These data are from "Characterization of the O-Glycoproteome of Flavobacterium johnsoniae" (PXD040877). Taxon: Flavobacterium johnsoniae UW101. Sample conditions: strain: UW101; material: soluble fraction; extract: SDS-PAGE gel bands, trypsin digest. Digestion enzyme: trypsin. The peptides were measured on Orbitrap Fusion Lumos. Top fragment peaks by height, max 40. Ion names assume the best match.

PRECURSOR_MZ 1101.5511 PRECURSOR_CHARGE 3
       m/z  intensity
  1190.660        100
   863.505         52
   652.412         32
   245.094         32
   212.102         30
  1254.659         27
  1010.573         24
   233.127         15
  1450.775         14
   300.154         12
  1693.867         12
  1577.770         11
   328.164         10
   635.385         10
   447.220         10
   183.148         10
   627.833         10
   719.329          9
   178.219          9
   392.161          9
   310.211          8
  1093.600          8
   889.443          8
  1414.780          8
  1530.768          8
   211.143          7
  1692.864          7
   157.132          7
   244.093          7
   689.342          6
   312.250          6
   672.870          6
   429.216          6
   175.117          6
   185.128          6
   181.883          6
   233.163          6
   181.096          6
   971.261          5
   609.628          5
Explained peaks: a2 157.132, y1 175.117, b2 185.128, internal-GEG 244.093, b3 300.154, internal-PM[+15.9949]F 392.161, b4-H2O 429.216, b4 447.220, y11^2 627.833, y6-NH3 635.385, y6 652.412, b6 689.342, y8 863.505, y9 1010.573, y11-CH4SO 1190.660, y11 1254.659, y13-CH4SO 1450.775, b15 1577.770
Top candidate: ALDFLEGLKGEGFAEPNPYPM[+15.9949]FPNPPGLLR - probable, 90%
Modifications: oxidation on M21; Calculated mass: 3301.6482 Da; Precursor neutral mass: 3301.631 Da